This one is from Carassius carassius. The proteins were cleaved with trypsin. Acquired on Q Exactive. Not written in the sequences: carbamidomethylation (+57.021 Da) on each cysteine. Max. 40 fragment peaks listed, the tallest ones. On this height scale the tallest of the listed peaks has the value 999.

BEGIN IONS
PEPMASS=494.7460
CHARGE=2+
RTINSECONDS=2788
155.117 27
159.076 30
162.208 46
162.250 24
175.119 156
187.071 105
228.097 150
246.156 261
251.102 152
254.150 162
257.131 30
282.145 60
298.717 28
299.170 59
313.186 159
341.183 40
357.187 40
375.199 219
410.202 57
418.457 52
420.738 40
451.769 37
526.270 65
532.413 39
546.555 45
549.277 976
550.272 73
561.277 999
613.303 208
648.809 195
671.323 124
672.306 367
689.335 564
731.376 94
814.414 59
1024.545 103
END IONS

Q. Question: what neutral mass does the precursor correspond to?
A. 987.477 Da, the result of (m/z minus 1.00728) times 2.

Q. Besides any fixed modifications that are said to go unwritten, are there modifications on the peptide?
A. No, none to report.

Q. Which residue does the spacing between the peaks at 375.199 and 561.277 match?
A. The two peaks differ by 186.078; this matches tryptophan (W), residue mass 186.079.

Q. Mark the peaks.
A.
mz,ion
175.12,y_1
246.16,y_2
375.20,y_3
561.28,y_4
689.34,y_5
187.07,b_2
357.19,y_3-18
671.32,y_5-18
672.31,y_5-17
282.15,b_3-18
410.20,b_4-18
159.08,a_2
299.17,int GIQ

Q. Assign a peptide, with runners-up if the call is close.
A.
1) EGIQWEAR	0.99